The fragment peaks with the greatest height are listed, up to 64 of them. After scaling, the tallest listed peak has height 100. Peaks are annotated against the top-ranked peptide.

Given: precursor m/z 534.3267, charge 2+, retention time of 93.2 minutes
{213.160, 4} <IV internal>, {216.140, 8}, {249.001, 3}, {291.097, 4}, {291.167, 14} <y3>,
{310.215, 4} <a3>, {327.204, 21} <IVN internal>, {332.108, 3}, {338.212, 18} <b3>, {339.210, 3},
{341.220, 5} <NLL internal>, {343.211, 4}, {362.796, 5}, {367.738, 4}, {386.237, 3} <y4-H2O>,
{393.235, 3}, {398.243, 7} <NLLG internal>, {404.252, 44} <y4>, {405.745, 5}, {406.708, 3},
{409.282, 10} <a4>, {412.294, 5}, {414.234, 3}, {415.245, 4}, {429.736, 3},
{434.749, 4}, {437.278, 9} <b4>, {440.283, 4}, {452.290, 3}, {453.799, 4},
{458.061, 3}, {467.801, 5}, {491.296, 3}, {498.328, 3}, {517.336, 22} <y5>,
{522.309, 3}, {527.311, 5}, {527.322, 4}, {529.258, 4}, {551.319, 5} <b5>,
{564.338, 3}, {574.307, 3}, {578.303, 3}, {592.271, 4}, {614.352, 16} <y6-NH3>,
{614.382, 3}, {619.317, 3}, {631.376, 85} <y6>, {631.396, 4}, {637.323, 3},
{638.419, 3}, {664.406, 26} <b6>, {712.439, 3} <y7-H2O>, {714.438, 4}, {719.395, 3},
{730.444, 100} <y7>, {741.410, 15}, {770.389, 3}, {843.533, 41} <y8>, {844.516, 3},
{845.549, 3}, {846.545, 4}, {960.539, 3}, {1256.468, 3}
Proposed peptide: [Gln->pyro-Glu]-QIIVNLLGSK 99%
PTMs: cyclisation to pyroglutamate on the N-terminus | Calculated mass: 1066.6386 Da | Intensity explained: 72% | Bond coverage: 6 of 9 | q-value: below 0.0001 | From protein: Synaptojanin-1 (SYNJ1, O43426) | Protein positions: 296-305 | Taxon: Homo sapiens | Residues the ladder does not order: Q1-I2, G8-K10

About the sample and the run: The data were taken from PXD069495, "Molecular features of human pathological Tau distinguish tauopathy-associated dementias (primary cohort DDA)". Species of origin: Homo sapiens. Sample conditions: material: cerebral cortex; clinical group: chronic traumatic encephalopathy; extract: sarkosyl-insoluble fraction. Proteins were cut into peptides with trypsin. The instrument used was timsTOF Pro.